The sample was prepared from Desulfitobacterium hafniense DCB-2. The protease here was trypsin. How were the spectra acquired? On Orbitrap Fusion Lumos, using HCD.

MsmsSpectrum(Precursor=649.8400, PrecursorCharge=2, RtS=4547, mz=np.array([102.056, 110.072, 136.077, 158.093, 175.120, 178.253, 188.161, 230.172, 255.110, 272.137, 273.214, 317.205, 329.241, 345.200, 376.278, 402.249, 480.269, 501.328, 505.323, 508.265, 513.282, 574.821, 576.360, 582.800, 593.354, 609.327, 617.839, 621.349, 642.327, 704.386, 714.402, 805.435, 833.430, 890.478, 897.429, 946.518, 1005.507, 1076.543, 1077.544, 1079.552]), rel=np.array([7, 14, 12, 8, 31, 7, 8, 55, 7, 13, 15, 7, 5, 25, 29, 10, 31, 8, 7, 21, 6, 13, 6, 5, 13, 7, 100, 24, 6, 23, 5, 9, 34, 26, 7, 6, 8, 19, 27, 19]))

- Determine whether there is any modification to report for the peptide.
  Yes, the following: a TMT 6/10/11-plex tag on the N-terminus and oxidation on M4.

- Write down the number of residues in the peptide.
  The peptide has 8 residues.

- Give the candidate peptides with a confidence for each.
  (+229.16)-DYLM(+15.99)EINR
Est. probability: 99%
Runners-up: n/a

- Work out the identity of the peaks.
  precursor-CH4SO²⁺: 617.84
intact tag: 230.17
b5-CH4SO: 833.43
a2: 480.27
y1: 175.12
y7-CH4SO: 890.48
b1: 345.20
b3: 621.35
b4-CH4SO: 704.39
b2: 508.27
y2-NH3: 272.14
a3: 593.35
immonium Y: 136.08
y3: 402.25
y1-NH3: 158.09
a1: 317.21
immonium E: 102.06
b5: 897.43
b6-CH4SO: 946.52
y4-H2O: 513.28